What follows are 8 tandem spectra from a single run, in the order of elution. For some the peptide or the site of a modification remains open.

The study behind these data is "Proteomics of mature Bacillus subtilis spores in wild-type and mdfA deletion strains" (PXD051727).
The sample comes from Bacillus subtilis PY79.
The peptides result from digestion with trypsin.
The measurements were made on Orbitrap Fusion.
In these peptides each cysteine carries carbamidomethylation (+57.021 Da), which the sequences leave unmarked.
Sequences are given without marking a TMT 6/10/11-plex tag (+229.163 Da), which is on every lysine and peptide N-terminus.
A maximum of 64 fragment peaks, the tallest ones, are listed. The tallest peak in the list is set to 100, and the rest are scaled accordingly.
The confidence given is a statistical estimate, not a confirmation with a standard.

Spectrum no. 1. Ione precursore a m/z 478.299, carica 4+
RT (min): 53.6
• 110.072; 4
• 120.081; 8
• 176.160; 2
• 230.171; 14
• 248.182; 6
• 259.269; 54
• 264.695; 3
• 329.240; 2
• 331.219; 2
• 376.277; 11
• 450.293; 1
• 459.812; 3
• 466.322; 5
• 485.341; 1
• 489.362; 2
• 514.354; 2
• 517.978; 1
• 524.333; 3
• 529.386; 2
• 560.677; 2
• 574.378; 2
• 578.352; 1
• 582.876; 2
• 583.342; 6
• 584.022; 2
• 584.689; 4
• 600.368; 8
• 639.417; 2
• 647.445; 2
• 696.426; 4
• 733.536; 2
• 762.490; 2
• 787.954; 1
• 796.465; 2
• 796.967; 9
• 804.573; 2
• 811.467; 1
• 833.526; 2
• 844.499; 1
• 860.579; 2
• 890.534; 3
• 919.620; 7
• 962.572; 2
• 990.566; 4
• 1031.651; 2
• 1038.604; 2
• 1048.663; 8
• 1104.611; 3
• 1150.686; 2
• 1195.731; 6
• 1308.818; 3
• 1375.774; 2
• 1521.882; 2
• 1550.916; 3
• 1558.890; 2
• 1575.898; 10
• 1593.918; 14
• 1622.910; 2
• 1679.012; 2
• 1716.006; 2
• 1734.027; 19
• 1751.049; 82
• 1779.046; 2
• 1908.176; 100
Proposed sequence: VRDLFENAKK at M+3
Confidence: 0.90
Other candidates: none
Fragment assignments: 120.081 is immonium F | 230.171 is tag ion | 329.240 is b1 | 376.277 is y1 | 459.812 is y4(2+) | 485.341 is b2 | 524.333 is y5(2+) | 583.342 is b3-NH3 | 600.368 is b3 | 696.426 is b4-NH3 | 733.536 is y2 | 804.573 is y3

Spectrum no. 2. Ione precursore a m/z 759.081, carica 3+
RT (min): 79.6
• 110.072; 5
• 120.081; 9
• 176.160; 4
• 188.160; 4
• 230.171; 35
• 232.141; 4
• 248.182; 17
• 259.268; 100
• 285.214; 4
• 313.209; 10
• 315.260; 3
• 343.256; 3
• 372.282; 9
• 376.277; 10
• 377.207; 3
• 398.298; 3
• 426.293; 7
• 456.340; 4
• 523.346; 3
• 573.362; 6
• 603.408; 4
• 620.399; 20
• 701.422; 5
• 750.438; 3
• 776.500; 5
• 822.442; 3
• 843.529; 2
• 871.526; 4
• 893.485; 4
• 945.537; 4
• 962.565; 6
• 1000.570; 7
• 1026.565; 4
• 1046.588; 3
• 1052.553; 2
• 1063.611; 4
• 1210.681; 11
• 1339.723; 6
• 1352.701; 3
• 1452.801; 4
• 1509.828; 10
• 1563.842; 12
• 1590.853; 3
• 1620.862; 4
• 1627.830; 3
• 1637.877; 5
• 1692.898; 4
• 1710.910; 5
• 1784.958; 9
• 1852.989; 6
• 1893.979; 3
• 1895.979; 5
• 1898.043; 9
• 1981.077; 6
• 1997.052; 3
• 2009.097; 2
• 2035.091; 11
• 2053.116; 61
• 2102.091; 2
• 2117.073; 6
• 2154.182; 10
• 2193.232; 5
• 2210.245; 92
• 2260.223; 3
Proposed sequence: M[Oxidation]IFQGIEFTGERPFK at M+1
Confidence: 0.99
Other candidates: none
Fragment assignments: 120.081 is immonium F | 230.171 is tag ion | 376.277 is y1 | 377.207 is b1 | 426.293 is b2-CH4SO | 523.346 is y2 | 573.362 is b3-CH4SO | 620.399 is y3 | 701.422 is b4-CH4SO | 776.500 is y4 | 822.442 is b5 | 871.526 is b6-CH4SO | 945.537 is y6-NH3 | 962.565 is y6 | 1000.570 is b7-CH4SO | 1046.588 is y7-NH3 | 1063.611 is y7 | 1210.681 is y8 | 1339.723 is y9 | 1452.801 is y10 | 1509.828 is y11 | 1590.853 is b12-CH4SO | 1620.862 is y12-NH3 | 1637.877 is y12 | 1784.958 is y13 | 1898.043 is y14

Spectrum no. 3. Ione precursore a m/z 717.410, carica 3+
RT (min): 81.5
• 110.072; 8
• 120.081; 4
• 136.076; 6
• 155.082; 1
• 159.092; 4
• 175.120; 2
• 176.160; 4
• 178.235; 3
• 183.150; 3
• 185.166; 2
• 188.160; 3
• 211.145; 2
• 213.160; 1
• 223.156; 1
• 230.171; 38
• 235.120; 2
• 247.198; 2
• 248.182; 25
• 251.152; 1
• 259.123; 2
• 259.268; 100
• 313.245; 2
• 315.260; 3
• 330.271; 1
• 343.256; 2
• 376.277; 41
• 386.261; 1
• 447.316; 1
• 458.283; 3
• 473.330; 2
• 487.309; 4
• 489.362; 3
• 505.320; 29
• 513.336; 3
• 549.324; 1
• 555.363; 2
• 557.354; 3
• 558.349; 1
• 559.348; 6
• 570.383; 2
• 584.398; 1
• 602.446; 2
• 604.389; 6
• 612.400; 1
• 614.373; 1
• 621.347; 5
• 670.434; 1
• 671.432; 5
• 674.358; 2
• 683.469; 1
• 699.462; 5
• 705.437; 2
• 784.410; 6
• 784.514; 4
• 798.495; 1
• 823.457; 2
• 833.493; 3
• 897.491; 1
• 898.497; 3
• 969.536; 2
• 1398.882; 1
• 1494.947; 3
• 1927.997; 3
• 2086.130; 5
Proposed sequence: NTILIMTSN[Deamidated]VGASELK
Confidence: 0.70
Other candidates: none of these - 0.30
Fragment assignments: 230.171 is tag ion | 376.277 is y1 | 489.362 is y2 | 558.349 is b3 | 671.432 is b4 | 705.437 is y4 | 784.514 is b5 | 833.493 is y6

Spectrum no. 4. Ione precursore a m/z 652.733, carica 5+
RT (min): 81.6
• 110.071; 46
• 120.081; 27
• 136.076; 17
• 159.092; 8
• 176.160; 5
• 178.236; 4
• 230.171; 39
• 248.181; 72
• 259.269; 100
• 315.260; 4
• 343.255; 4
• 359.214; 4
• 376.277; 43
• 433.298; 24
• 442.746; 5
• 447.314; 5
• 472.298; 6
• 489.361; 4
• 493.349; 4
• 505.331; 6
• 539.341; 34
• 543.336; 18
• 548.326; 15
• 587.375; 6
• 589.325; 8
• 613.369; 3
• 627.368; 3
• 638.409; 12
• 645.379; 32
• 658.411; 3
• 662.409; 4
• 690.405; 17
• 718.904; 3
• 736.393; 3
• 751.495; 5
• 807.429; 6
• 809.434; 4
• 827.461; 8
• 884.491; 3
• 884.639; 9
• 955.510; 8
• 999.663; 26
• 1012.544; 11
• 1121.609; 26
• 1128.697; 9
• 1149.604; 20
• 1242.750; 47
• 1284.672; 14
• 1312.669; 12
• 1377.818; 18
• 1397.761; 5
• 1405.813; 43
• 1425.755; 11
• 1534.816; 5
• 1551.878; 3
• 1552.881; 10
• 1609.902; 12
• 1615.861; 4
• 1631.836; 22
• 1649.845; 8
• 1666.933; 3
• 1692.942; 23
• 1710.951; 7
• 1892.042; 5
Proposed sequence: ELAFHGAGHYLHSIFWFSM[Oxidation]HPN[Deamidated]GK at M+1
Confidence: 0.90
Other candidates: none
Fragment assignments: 110.071 is immonium H | 120.081 is immonium F | 136.076 is immonium Y | 159.092 is immonium W | 230.171 is tag ion | 359.214 is b1 | 376.277 is y1 | 433.298 is y2 | 442.746 is b6(2+) | 472.298 is b2 | 543.336 is b3 | 548.326 is y3 | 627.368 is y4-H2O | 645.379 is y4 | 662.409 is a4 | 690.405 is b4 | 827.461 is b5 | 884.491 is b6 | 1012.544 is b8 | 1121.609 is a9 | 1149.604 is b9 | 1284.672 is a10 | 1312.669 is b10 | 1397.761 is a11 | 1425.755 is b11 | 1631.836 is b13-H2O | 1649.845 is b13

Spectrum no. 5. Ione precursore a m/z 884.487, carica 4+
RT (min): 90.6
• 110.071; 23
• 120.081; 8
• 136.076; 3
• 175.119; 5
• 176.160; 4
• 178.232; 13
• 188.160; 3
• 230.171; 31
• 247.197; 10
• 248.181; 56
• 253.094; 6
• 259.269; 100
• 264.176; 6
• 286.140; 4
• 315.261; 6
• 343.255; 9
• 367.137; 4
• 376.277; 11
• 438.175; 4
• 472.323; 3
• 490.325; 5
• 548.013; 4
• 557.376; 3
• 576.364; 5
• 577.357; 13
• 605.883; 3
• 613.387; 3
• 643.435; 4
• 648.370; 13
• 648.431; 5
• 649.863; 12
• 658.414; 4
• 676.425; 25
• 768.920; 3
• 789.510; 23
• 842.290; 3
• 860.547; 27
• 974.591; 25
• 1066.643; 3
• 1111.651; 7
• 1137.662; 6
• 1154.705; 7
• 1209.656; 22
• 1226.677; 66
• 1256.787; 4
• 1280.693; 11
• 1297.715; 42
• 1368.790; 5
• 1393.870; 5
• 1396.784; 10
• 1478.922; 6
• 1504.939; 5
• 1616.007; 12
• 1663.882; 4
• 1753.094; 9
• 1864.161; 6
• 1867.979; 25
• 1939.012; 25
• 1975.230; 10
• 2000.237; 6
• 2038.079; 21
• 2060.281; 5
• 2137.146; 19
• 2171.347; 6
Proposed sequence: LFSVLANHDAVVVAGFQGATEKGDTTTIGR at M+2
Confidence: 0.99
Other candidates: none
Fragment assignments: 110.071 is immonium H | 120.081 is immonium F | 175.119 is y1 | 230.171 is tag ion | 253.094 is internal HD | 286.140 is internal DAV | 315.261 is a1 | 343.255 is b1 | 367.137 is internal NHD | 438.175 is internal ANHD | 490.325 is b2 | 577.357 is b3 | 648.370 is y6 | 648.431 is a4 | 658.414 is b4-H2O | 676.425 is b4 | 789.510 is b5 | 860.547 is b6 | 974.591 is b7 | 1111.651 is b8 | 1209.656 is b9-NH3 | 1226.677 is b9 | 1280.693 is b10-NH3 | 1297.715 is b10 | 1368.790 is a11 | 1396.784 is b11 | 1663.882 is y14 | 1867.979 is y16 | 1939.012 is y17 | 2038.079 is y18 | 2137.146 is y19

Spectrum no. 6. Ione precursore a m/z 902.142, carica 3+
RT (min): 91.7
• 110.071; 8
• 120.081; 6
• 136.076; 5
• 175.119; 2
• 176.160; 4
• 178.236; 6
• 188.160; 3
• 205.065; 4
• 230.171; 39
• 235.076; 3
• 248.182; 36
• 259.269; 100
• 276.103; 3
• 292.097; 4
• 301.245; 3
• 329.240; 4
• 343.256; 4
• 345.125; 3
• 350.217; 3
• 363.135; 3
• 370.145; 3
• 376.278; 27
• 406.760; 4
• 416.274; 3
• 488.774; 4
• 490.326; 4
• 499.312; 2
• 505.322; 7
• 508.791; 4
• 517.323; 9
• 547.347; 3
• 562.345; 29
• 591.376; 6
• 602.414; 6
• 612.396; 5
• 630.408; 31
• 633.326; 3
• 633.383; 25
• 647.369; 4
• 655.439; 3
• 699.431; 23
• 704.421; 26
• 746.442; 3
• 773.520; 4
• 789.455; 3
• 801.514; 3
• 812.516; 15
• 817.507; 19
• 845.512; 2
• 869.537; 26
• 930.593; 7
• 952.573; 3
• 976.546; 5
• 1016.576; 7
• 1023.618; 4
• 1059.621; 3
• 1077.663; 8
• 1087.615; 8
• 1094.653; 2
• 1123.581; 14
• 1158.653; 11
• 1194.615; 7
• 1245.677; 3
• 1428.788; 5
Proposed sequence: VSTICIGM[Dioxidation]AASM[Oxidation]GAFLLAAGEK
Confidence: 0.85
Other candidates: none of these - 0.15
Fragment assignments: 120.081 is immonium F | 230.171 is tag ion | 276.103 is internal M[Oxidation]GA | 292.097 is internal GM[Dioxidation]A | 301.245 is a1 | 329.240 is b1 | 363.135 is internal GM[Dioxidation]AA | 376.278 is y1 | 416.274 is b2 | 499.312 is b3-H2O | 505.322 is y2 | 517.323 is b3 | 562.345 is y3 | 602.414 is a4 | 612.396 is b4-H2O | 630.408 is b4 | 633.383 is y4 | 704.421 is y5 | 817.507 is y6 | 930.593 is y7 | 1077.663 is y8 | 1123.581 is b8 | 1194.615 is b9

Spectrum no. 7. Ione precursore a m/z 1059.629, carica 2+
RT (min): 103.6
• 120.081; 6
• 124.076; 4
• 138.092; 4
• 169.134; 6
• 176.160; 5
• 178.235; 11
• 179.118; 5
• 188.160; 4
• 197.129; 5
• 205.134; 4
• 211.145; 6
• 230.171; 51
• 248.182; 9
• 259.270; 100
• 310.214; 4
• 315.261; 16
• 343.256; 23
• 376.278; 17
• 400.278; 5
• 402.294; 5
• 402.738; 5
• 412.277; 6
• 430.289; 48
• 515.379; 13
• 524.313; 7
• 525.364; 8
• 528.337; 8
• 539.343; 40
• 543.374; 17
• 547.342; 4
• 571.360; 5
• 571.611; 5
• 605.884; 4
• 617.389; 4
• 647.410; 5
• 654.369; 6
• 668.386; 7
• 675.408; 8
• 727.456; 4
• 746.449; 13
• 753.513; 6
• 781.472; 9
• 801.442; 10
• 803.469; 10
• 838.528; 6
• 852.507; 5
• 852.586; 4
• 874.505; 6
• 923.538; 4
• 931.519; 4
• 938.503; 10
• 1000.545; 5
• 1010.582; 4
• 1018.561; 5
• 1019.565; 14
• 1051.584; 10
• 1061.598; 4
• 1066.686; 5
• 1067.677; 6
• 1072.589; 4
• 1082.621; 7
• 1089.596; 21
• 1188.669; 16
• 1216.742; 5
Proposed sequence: ISIPLVVDIHFDYK at M+1
Confidence: 0.99
Other candidates: none
Fragment assignments: 120.081 is immonium F | 230.171 is tag ion | 310.214 is internal PLV | 315.261 is a1 | 343.256 is b1 | 376.278 is y1 | 402.294 is a2 | 412.277 is b2-H2O | 430.289 is b2 | 515.379 is a3 | 524.313 is internal PLVVD | 525.364 is b3-H2O | 539.343 is y2 | 543.374 is b3 | 654.369 is y3 | 753.513 is b5 | 801.442 is y4 | 852.586 is b6 | 938.503 is y5 | 1051.584 is y6 | 1066.686 is b8

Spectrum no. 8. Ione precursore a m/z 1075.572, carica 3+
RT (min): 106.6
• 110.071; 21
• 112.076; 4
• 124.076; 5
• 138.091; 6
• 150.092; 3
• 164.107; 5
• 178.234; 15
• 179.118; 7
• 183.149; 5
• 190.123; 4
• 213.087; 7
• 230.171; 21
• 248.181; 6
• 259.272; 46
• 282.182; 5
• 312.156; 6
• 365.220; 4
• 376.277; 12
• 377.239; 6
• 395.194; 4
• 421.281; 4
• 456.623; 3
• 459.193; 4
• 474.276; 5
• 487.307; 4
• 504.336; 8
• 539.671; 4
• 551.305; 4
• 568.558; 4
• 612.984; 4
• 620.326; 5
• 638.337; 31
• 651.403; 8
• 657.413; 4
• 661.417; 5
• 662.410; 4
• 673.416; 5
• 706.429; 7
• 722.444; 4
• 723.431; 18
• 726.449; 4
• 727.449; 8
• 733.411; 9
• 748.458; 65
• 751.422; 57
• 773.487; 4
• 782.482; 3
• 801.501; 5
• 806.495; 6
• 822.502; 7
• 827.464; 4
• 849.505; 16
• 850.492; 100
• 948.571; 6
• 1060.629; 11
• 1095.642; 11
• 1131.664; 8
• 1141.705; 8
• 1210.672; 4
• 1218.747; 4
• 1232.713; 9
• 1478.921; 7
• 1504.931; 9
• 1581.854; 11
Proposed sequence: FSSSIVPLATHPDVM[Oxidation]WDFVTPFQK at M+1
Confidence: 0.90
Other candidates: FSSSIVPLATHPDVMW[Oxidation]DFVTPFQK at M+1 - 0.10
Fragment assignments for the leading candidate: 110.071 is immonium H | 213.087 is internal PD | 230.171 is tag ion | 282.182 is internal PLA | 312.156 is internal PDV | 376.277 is y1 | 377.239 is b1 | 459.193 is internal PDVM[Oxidation] | 487.307 is y2-NH3 | 504.336 is y2 | 551.305 is b3 | 620.326 is b4-H2O | 638.337 is b4 | 651.403 is y3 | 723.431 is a5 | 733.411 is b5-H2O | 748.458 is y4 | 751.422 is b5 | 849.505 is y5 | 850.492 is b6 | 948.571 is y6 | 1060.629 is b8 | 1095.642 is y7 | 1131.664 is b9 | 1210.672 is y8 | 1232.713 is b10 | 1581.854 is b13